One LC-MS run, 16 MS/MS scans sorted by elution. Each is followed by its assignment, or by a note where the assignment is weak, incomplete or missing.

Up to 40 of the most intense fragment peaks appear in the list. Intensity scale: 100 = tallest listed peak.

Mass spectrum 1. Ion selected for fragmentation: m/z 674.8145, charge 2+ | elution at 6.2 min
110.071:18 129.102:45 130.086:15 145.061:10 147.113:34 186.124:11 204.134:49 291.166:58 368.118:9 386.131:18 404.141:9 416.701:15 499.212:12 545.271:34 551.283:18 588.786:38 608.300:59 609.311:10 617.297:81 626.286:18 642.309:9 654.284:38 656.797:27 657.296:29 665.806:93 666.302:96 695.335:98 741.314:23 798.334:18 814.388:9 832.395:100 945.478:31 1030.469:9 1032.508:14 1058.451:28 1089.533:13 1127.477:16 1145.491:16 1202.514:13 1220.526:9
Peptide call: N[+0.9840]GSGSLHSGPYSGK
How sure: 0.99
Observed mass: 1347.614 Da; Residues the ladder does not order: P10-Y11
Assigned peaks: y1 (147.113), y2 (204.134), y3 (291.166), y5 (551.283), y6 (608.300), y7 (695.335), y8 (832.395), y8^2+ (416.701), y9 (945.478), y10 (1032.508), y11 (1089.533), y11^2+ (545.271), y12^2+ (588.786), y13^2+ (617.297), b5 (404.141), b7 (654.284), b8 (741.314), b9 (798.334), b11 (1058.451), b12 (1145.491), b13 (1202.514), y1-H2O (129.102), y1-NH3 (130.086), y2-H2O (186.124), y8-H2O (814.388), b5-H2O (386.131), b6-H2O (499.212), b12-H2O (1127.477), a2 (145.061), a7 (626.286), parent-H2O^2+ (665.806), parent-NH3^2+ (666.302), Imm-H (110.071)

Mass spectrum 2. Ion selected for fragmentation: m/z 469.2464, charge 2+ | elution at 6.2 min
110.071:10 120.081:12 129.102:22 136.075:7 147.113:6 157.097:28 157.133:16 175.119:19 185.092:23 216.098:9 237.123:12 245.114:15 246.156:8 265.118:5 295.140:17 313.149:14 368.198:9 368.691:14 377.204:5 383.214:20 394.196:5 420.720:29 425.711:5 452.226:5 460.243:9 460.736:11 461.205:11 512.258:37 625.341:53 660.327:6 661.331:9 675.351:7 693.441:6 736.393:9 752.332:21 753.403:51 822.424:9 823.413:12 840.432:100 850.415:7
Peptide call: PSQLEHAR
How sure: 0.99
Observed mass: 936.478 Da; Residues the ladder does not order: none
Assigned peaks: y1 (175.119), y2 (246.156), y3 (383.214), y4 (512.258), y5 (625.341), y6 (753.403), y6^2+ (377.204), y7 (840.432), y7^2+ (420.720), b2 (185.092), b3 (313.149), y6-H2O^2+ (368.198), y6-NH3^2+ (368.691), y7-H2O (822.424), y7-NH3 (823.413), b3-H2O (295.140), a2 (157.097), parent-H2O^2+ (460.243), parent-NH3^2+ (460.736), int(SQ) (216.098), Imm-H (110.071)

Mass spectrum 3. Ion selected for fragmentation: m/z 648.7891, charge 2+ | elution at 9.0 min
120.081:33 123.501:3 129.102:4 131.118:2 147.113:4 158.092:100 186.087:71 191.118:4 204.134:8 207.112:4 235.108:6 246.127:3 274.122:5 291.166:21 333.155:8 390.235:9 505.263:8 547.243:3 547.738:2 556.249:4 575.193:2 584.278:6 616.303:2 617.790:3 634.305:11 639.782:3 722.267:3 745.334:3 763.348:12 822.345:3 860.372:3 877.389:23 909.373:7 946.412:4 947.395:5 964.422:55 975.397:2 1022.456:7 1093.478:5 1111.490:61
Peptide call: [+57.0215]-GAFSNEEDVSGK
How sure: 0.65
Observed mass: 1295.564 Da
Assigned peaks: y1 (147.113), y2 (204.134), y3 (291.166), y4 (390.235), y5 (505.263), y6 (634.305), y7 (763.348), y8 (877.389), y9 (964.422), y10 (1111.490), y10^2+ (556.249), b2 (186.087), b3 (333.155), y1-H2O (129.102), y7-H2O (745.334), y9-H2O (946.412), y9-NH3 (947.395), y10-H2O (1093.478), y10-H2O^2+ (547.243), y10-NH3^2+ (547.738), a2 (158.092), parent-H2O^2+ (639.782), int(FS-CO) (207.112), int(FS) (235.108), Imm-F (120.081)

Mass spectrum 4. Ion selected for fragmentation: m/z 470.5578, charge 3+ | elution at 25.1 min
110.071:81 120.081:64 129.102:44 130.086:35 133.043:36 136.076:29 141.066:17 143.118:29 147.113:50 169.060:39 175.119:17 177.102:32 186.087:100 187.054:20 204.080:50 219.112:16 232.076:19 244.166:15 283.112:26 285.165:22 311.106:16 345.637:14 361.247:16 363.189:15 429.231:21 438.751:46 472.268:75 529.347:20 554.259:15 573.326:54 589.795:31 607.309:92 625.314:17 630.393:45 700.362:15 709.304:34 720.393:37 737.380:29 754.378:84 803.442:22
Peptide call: C[+57.0215]AASYHFPDTLK
How sure: 0.99
Observed mass: 1408.652 Da; Residues the ladder does not order: A3-Y5, P8-D9, T10-L11
Assigned peaks: y1 (147.113), y3 (361.247), y5 (573.326), y6 (720.393), y7^2+ (429.231), y10^2+ (589.795), y11^2+ (625.314), b2 (232.076), b6^2+ (345.637), y1-H2O (129.102), y1-NH3 (130.086), a1 (133.043), a2 (204.080), Imm-H (110.071), Imm-F (120.081), Imm-Y (136.076)

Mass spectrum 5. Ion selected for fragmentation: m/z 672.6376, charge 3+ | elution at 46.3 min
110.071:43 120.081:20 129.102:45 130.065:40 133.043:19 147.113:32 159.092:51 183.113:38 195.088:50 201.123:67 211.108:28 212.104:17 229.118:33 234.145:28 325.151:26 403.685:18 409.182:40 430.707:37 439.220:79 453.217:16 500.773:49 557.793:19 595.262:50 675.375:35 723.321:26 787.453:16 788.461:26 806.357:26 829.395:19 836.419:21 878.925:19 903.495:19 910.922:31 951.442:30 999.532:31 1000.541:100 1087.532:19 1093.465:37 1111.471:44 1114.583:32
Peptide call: HGDVWQT[-18.0106]VC[+57.0215]DSDWTLSK
How sure: 0.90
Observed mass: 2014.891 Da; Residues the ladder does not order: H1-G2, D3-V4, S11-L15
Assigned peaks: y1 (147.113), y2 (234.145), y7 (836.419), y8 (951.442), y9 (1111.471), b2 (195.088), b4 (409.182), b5 (595.262), b6 (723.321), b7 (806.357), b7^2+ (403.685), b8^2+ (453.217), y1-H2O (129.102), y9-H2O (1093.465), Imm-H (110.071), Imm-C(cam) (133.043), Imm-W (159.092)

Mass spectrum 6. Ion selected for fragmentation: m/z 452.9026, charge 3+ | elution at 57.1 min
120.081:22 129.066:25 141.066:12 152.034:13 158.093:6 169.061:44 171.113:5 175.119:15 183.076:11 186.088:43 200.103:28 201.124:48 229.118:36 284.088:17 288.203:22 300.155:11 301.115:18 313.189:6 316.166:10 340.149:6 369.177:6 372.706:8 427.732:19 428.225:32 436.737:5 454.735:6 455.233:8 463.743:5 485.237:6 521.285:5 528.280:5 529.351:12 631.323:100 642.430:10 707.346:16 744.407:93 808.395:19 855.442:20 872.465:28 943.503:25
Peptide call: GQDLAQLMT[-18.0106]EIR
How sure: 0.70
Alternative assignments: GQDLAQLMTE[-18.0106]IR (0.15)
These differ only in where the modification sits.
Observed mass: 1355.686 Da
Assigned peaks, assuming the first: y1 (175.119), y2 (288.203), y5 (631.323), y5^2+ (316.166), y6 (744.407), y6^2+ (372.706), y7 (872.465), y7^2+ (436.737), y8 (943.503), b2 (186.088), b3 (301.115), b5 (485.237), y7-NH3 (855.442), y7-H2O^2+ (427.732), y7-NH3^2+ (428.225), y8-NH3^2+ (463.743), b2-NH3 (169.061), b3-NH3 (284.088), a2 (158.093), int(AQ) (200.103), int(DL-CO) (201.124), int(DL) (229.118), int(DLA) (300.155), int(LAQ) (313.189)

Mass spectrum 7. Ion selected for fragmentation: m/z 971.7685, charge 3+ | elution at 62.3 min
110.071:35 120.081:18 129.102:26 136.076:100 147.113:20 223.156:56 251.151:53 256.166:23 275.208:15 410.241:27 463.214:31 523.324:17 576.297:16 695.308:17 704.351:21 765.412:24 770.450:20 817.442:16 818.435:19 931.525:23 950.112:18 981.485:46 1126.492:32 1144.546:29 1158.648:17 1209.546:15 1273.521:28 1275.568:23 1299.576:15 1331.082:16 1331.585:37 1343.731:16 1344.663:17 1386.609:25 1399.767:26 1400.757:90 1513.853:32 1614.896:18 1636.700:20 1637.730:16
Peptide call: HIMGINVSEYMSYLM[+15.9949]EEDEDAYKK as its M+2 isotope
How sure: 0.90
Observed mass: 2912.284 Da (M+2 peak); Residues the ladder does not order: H1-I2, M3-V7, S8-E9, S12-Y13, E16-Y22
Assigned peaks: y1 (147.113), y2 (275.208), y9 (1126.492), y10 (1273.521), y11 (1386.609), y13 (1636.700), y22^2+ (1331.082), b2 (251.151), b7 (765.412), b9 (981.485), b10 (1144.546), y1-H2O (129.102), a2 (223.156), Imm-H (110.071), Imm-Y (136.076), y22^2+ iso1 (1331.585)

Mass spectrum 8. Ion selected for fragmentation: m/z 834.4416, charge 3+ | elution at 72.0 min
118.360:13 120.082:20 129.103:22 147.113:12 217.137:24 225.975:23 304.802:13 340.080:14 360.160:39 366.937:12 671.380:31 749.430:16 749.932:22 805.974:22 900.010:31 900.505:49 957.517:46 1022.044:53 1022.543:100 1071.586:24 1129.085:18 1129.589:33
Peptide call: LMDVEN[+0.9840]GMLGVPSALRPSFTPLR
How sure: 0.85
Observed mass: 2500.303 Da; Residues the ladder does not order: L1-M2, G7-M8, G10-V11, P12-R23
Assigned peaks: y12^2+ (671.380), y14^2+ (749.430), y15^2+ (805.974), y17^2+ (900.010), y18^2+ (957.517), y19^2+ (1022.044), y20^2+ (1071.586), y21^2+ (1129.085), b3 (360.160), a2 (217.137), Imm-F (120.082), y14^2+ iso1 (749.932), y17^2+ iso1 (900.505), y19^2+ iso1 (1022.543), y21^2+ iso1 (1129.589)

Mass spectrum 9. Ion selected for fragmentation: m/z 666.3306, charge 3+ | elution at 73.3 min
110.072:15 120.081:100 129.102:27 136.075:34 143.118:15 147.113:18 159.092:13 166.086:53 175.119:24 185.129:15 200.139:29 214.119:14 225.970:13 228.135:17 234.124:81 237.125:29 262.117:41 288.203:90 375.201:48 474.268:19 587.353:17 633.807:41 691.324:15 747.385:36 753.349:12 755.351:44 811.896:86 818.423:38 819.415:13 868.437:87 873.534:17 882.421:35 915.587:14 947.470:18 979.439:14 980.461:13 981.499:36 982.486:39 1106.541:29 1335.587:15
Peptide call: NFLLQDPETVAC[+57.0215]IADLR, carrying a sodium ion in place of a proton (+21.982 Da) at an undetermined site
How sure: 0.90
Observed mass: 1995.970 Da
Assigned peaks: y1 (175.119), y2 (288.203), y4 (474.268), y5 (587.353), y6 (747.385), y7 (818.423), y11^2+ (633.807), y12^2+ (691.324), y13^2+ (755.351), y14^2+ (811.896), y15^2+ (868.437), b2 (262.117), b3 (375.201), b8 (979.439), a2 (234.124), int(IA) (185.129), Imm-F (120.081)

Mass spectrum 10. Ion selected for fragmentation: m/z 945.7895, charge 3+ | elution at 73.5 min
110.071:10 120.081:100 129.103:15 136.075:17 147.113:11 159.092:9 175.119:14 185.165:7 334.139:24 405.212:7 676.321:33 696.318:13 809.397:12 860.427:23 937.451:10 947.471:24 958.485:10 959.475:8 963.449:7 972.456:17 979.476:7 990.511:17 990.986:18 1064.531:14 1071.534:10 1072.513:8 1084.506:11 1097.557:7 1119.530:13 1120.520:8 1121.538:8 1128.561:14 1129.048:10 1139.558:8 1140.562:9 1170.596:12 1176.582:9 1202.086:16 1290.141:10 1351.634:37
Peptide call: ADFVFEFPRPTM[+15.9949]PNVVYIGGFQC[+57.0215]K
How sure: 0.35
Observed mass: 2834.347 Da
Assigned peaks: y1 (147.113), y6 (696.318), y7 (809.397), y8 (972.456), y9 (1071.534), y10 (1170.596), y17^2+ (990.511), y19^2+ (1128.561), y20^2+ (1202.086), b3 (334.139), y1-H2O (129.103), y19-H2O^2+ (1119.530), Imm-F (120.081), Imm-Y (136.075)

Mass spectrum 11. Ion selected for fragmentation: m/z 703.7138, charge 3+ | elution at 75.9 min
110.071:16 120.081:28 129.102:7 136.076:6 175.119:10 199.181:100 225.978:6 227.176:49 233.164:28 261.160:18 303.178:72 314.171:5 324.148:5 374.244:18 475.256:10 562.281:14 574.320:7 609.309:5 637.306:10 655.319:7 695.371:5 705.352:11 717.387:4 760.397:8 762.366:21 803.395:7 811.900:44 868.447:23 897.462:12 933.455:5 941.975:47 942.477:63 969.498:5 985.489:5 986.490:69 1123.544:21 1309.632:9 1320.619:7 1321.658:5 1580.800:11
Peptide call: LIFIVDVWHPELTQN[+0.9840]QR
How sure: 0.98
Observed mass: 2108.120 Da; Residues the ladder does not order: D6-V7, P10-E11, L12-N15
Assigned peaks: y1 (175.119), y2 (303.178), y6 (760.397), y8 (986.490), y9 (1123.544), y9^2+ (562.281), y10 (1309.632), y10^2+ (655.319), y12^2+ (762.366), y13^2+ (811.900), y14^2+ (868.447), y15^2+ (941.975), b2 (227.176), b3 (374.244), y13-NH3^2+ (803.395), y15-NH3^2+ (933.455), a2 (199.181), int(IF-CO) (233.164), int(IF) (261.160), int(VDV) (314.171), int(WH) (324.148), int(FIVD) (475.256), Imm-H (110.071), Imm-F (120.081), y15^2+ iso1 (942.477)

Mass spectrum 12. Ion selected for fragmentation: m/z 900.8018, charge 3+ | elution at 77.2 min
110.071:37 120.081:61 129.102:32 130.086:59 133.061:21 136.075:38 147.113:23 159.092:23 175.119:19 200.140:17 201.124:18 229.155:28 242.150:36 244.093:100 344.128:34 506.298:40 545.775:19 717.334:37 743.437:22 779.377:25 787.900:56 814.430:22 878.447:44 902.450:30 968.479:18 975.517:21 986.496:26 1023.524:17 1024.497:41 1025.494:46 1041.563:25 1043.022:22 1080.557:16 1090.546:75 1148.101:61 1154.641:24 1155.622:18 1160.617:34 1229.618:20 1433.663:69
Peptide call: LQVTVSEGINLIPMDPN[+0.9840]GLSDPYVK
How sure: 0.90
Observed mass: 2699.384 Da; Residues the ladder does not order: L1-Q2, V3-G8, I9-N10, P13-D15, P16-D21, P22-V24
Assigned peaks: y1 (147.113), y4 (506.298), y10 (1090.546), y10^2+ (545.775), y13 (1433.663), y13^2+ (717.334), b2 (242.150), b8 (814.430), b10 (1041.563), b11 (1154.641), y1-H2O (129.102), y1-NH3 (130.086), y2-NH3 (229.155), int(PMD) (344.128), Imm-Y (136.075)

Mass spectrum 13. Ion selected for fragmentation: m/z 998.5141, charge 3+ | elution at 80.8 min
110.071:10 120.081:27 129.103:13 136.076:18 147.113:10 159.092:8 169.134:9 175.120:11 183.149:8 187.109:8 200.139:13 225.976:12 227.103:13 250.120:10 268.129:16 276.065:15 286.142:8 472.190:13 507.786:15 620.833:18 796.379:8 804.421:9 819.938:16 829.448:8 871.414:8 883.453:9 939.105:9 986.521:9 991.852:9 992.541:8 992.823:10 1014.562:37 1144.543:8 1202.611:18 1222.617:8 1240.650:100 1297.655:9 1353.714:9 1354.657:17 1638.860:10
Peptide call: DC[+57.0215]PVPNLFNSPIPTSLPEPLTASEVAAR as its M+1 isotope
How sure: 0.90
Observed mass: 2992.520 Da (M+1 peak); Residues the ladder does not order: D1-C2, P3-V4, P5-L7, F8-I12, P13-S15, P17-E18, P19-L20, T21-A27
Assigned peaks: y1 (175.120), y8 (804.421), y10 (1014.562), y10^2+ (507.786), y12 (1240.650), y12^2+ (620.833), y13 (1353.714), y16 (1638.860), y16^2+ (819.938), b2 (276.065), b4 (472.190), b7 (796.379), b12 (1354.657), int(PE) (227.103), int(PTS-H2O) (268.129), int(PTS) (286.142), Imm-F (120.081)

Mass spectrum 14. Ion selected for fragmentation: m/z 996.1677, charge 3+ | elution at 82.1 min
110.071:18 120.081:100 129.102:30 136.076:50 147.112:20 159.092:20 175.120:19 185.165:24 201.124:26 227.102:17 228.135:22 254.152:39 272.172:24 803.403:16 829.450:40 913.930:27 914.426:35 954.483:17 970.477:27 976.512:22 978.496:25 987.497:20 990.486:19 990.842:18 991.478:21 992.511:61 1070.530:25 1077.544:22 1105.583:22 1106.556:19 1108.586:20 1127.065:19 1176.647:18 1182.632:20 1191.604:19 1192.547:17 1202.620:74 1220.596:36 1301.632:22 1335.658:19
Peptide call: VTALYGETIVIPC[+57.0215]NEGAALPEDLMFIK and a sodium ion in place of a proton (+21.982 Da), position not fixed by the fragments
How sure: 0.40
Observed mass: 2985.481 Da
Assigned peaks: y1 (147.112), y8 (992.511), y9 (1105.583), y10 (1176.647), y16^2+ (913.930), y17^2+ (970.477), y20^2+ (1127.065), y21^2+ (1191.604), y23^2+ (1301.632), b2 (201.124), y1-H2O (129.102), b3-H2O (254.152), parent-NH3^3+ (990.486), int(PE) (227.102), Imm-F (120.081), Imm-Y (136.076), y16^2+ iso1 (914.426)

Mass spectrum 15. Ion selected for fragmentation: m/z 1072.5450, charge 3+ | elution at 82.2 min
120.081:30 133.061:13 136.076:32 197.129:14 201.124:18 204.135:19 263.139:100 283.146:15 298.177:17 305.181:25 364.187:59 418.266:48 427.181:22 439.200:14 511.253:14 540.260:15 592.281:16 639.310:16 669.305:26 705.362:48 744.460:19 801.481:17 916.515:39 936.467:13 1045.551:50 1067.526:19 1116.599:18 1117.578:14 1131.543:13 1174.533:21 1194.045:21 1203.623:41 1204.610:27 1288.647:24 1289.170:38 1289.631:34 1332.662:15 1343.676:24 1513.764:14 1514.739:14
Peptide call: SIYFQPPSFYIPAEELESAEN[+0.9840]GGVAVLTGK as its M+1 isotope
How sure: 0.90
Observed mass: 3214.613 Da (M+1 peak); Residues the ladder does not order: S1-I2, P6-F9, Y10-I11, P12-L16, G23-V26, G29-K30
Assigned peaks: y2 (204.135), y3 (305.181), y4 (418.266), y8 (744.460), y9 (801.481), y10 (916.515), y11 (1045.551), y12 (1116.599), y13 (1203.623), y14 (1332.662), y19^2+ (936.467), y25^2+ (1288.647), b2 (201.124), b3 (364.187), b4 (511.253), b5 (639.310), b9 (1067.526), b11 (1343.676), int(PAEE) (427.181), int(YFQ) (439.200), int(PPSFY) (592.281), int(PAEELE) (669.305), int(PPSFYI) (705.362), Imm-F (120.081), Imm-Y (136.076)

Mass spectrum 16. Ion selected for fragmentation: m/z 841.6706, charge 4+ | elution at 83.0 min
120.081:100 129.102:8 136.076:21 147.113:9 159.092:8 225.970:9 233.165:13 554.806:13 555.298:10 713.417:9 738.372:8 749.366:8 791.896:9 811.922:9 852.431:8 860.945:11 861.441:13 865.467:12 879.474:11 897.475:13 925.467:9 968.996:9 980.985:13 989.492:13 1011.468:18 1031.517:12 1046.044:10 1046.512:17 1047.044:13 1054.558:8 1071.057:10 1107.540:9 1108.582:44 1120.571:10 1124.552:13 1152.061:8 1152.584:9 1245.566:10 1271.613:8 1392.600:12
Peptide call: FLQTQMFDLFIQEVEQQQPGPQQGIFHK as its M+2 isotope
How sure: 0.85
Observed mass: 3362.653 Da (M+2 peak); Residues the ladder does not order: F1-M6, F7-D8, V14-Q18, P19-H27
Assigned peaks: y1 (147.113), y10 (1108.582), y10^2+ (554.806), y15^2+ (860.945), y16^2+ (925.467), y17^2+ (989.492), y18^2+ (1046.044), b6 (749.366), b8 (1011.468), b9 (1124.552), b10 (1271.613), y1-H2O (129.102), y13-NH3^2+ (738.372), y15-NH3^2+ (852.431), y17-NH3^2+ (980.985), b9-NH3 (1107.540), a2 (233.165), Imm-F (120.081), y15^2+ iso1 (861.441)

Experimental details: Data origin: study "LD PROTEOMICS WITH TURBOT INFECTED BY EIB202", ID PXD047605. The material is from Scophthalmus maximus. Proteolytic enzyme: trypsin. Spectra were acquired by HCD fragmentation; the instrument was Q Exactive HF.